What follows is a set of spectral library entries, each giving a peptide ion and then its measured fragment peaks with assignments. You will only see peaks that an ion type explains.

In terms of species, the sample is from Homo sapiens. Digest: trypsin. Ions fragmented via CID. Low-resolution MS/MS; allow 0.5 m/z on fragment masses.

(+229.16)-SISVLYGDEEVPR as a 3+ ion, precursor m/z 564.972
272.1 65 y2
365.3 28 b5++
371.3 30 y3
372.6 11 y6++
446.9 52 b6++
475.5 38 b7++
482.7 45 y8++
489.3 9 a3
500.2 24 y4
532.7 24 b8++
539.3 20 y9++
597.5 20 b9++
616.3 42 b4
617.4 9 b4 isotope
629.2 11 y5
661.9 53 b10++
711.5 100 b11++
729.3 80 b5
730.4 14 b5 isotope
744.4 43 y6
783.2 7 y7-H2O
801.2 60 y7
802.3 16 y7 isotope
892.4 19 b6
964.3 16 y8
ID confidence: 99%